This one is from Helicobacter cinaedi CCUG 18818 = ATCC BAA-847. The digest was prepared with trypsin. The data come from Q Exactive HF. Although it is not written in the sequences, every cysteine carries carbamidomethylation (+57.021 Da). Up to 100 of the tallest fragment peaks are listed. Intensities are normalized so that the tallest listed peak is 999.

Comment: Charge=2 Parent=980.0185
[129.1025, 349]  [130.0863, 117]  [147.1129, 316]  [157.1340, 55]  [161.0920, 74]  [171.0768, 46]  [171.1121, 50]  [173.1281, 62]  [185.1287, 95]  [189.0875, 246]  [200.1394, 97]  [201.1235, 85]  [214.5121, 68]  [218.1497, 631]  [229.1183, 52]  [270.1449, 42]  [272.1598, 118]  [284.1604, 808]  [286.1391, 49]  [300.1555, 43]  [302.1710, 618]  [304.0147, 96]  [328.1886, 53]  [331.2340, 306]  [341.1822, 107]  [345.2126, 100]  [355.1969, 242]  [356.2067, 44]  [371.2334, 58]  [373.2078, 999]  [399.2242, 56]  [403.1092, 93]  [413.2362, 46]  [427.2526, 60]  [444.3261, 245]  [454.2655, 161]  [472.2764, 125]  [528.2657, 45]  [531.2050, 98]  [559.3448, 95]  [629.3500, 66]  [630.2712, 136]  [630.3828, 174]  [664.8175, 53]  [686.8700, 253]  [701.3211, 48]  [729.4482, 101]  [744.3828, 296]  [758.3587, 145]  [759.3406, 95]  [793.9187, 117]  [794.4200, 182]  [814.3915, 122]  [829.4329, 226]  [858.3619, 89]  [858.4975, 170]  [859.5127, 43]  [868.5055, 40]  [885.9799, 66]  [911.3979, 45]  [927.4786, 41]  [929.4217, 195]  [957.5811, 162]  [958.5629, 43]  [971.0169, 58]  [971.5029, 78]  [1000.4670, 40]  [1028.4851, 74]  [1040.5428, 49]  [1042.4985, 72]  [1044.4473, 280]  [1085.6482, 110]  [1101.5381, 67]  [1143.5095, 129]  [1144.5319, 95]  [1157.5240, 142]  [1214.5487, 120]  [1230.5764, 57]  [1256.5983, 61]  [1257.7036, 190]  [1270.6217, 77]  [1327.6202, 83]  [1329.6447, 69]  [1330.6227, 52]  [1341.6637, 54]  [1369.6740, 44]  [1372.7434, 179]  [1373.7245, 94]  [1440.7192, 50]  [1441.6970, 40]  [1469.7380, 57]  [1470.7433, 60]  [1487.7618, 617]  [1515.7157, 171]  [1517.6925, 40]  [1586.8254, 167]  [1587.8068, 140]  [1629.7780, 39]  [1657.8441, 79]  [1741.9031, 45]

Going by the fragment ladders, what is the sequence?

Precursor at m/z 980.0185 and 2+, hence neutral mass 1958.022 Da.

The y-ion series, read from the C-terminus, with a start of 19.018 (water plus a proton):
y1 147.1129: +128.0951 = K
y2 218.1497: +71.0368 = A
y3 331.2340: +113.0843 = L/I
y4 444.3261: +113.0921 = L/I
y5 559.3448: +115.0187 = D
y6 630.3828: +71.0380 = A
y7 729.4482: +99.0654 = V
y8 858.4975: +129.0493 = E
y10 1085.6482: +227.1507 = a gap, perhaps A + R, or K + V
y12 1257.7036: +172.0554 = a gap, perhaps D + G
y13 1372.7434: +115.0398 = D
y14 1487.7618: +115.0184 = possibly D
y15 1586.8254: +99.0636 = V
y16 1657.8441: +71.0187 = A
Delta mass, final y ion to intact peptide (MH+): 301.19 = a gap of unknown composition

The b-ion series, read from the N-terminus, with a start of 1.007 (one proton):
b2 189.0875: +188.0802 = a gap, perhaps G + M, or S + T
b3 302.1710: +113.0835 = L/I
b4 373.2078: +71.0368 = A
b5 472.2764: +99.0686 = V
b ion 759.3406: +287.0642 = a gap of unknown composition
b ion 1101.5381: +342.1975 = a gap, perhaps R + W
b ion 1230.5764: +129.0383 = E
b ion 1329.6447: +99.0683 = V
b ion 1515.7157: +186.0710 = a gap, perhaps W, or A + D, or E + G
b ion 1741.9031: +226.1874 = possibly L/I + L/I
The gap from the last b ion to the whole peptide (MH+, less water) is 199.12, which corresponds to a gap, perhaps A + K

b 759.3406 plus y 1257.7036 differs from the neutral mass plus two protons by 57.01 = G
b 759.3406 plus y 1085.6482 differs from the neutral mass plus two protons by 115.05 = D

From these steps alone: {188.0802}LAV{115.0184}DGD{227.1507}EVADLLAK. L = Leu or Ile.

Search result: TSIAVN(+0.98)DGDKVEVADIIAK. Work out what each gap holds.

188.0802 = TS (calculated 188.080)
115.0184 = N(+0.98) (calculated 115.027)
227.1507 = KV (calculated 227.163)
The peptide's calculated mass is 1958.021 Da.

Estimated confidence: 98%
Fragment ions:
* 129.1025 = y1-H2O+
* 130.0863 = y1-NH3+
* 147.1129 = y1+
* 157.1340 = int IA-CO
* 161.0920 = a2+
* 171.0768 = b2-H2O+
* 171.1121 = int AV
* 185.1287 = int IA
* 189.0875 = b2+
* 200.1394 = y2-H2O+
* 201.1235 = y2-NH3+
* 218.1497 = y2+
* 229.1183 = int VE
* 272.1598 = int SIA
* 284.1604 = b3-H2O+
* 286.1391 = int AVN(+0.98)
* 300.1555 = int EVA
* 302.1710 = b3+
* 328.1886 = int VEV
* 331.2340 = y3+
* 345.2126 = a4+
* 355.1969 = b4-H2O+
* 373.2078 = b4+
* 399.2242 = int IAVN(+0.98)
* 403.1092 = int N(+0.98)DGD
* 413.2362 = int ADII
* 444.3261 = y4+
* 454.2655 = b5-H2O+
* 472.2764 = b5+
* 559.3448 = y5+
* 629.3500 = y12++
* 630.3828 = y6+
* 686.8700 = y13++
* 729.4482 = y7+
* 744.3828 = y14++
* 758.3587 = b15++
* 759.3406 = b8+
* 793.9187 = y15++
* 794.4200 = y15++ iso1
* 829.4329 = y16++
* 858.4975 = y8+
* 885.9799 = y17++
* 971.0169 = precursor-H2O++
* 971.5029 = precursor-NH3++
* 1085.6482 = y10+
* 1101.5381 = b11+
* 1230.5764 = b12+
* 1257.7036 = y12+
* 1329.6447 = b13+
* 1372.7434 = y13+
* 1469.7380 = y14-H2O+
* 1470.7433 = y14-NH3+
* 1487.7618 = y14+
* 1515.7157 = b15+
* 1586.8254 = y15+
* 1657.8441 = y16+
* 1741.9031 = b17+